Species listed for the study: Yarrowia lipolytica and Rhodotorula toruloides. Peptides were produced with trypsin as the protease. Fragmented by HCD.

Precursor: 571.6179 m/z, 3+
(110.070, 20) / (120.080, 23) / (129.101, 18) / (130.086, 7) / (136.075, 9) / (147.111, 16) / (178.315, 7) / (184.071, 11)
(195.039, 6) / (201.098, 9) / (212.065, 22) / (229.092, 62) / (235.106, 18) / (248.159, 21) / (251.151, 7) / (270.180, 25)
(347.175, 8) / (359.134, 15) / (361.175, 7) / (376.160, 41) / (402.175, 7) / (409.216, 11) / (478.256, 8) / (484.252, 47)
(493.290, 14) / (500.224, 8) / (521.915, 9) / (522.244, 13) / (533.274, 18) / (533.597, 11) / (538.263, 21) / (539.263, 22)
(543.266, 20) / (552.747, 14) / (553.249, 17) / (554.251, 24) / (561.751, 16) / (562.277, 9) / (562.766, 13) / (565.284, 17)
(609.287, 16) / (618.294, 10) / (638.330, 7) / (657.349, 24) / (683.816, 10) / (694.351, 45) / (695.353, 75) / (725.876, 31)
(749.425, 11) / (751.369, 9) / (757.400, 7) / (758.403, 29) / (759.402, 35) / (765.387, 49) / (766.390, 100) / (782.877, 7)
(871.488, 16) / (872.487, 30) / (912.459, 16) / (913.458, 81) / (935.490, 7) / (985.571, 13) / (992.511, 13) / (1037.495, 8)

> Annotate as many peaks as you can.
H immonium: 110.070
F immonium: 120.080
y1-H2O: 129.101
y1-NH3: 130.086
y1: 147.111
a2: 235.106
y2: 248.159
b6++: 361.175
y14+++: 484.252
y15+++: 533.274
b11-H2O++: 552.747
b11-H2O++ iso1: 553.249
b11++: 561.751
y11++: 565.284
b12-H2O++: 609.287
b12++: 618.294
y13++: 657.349
b13++: 683.816
y14++: 725.876
y7: 749.425
y9: 935.490
y10: 992.511

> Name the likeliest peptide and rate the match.
DFHLAHGGEGTIMVTK (99%)
Probable co-eluting peptide: NNFAGVESFR (2+), giving b2 229.092, b3 376.160, y3 409.216, y4 538.263, y6 694.351, y7 765.387, y8 912.459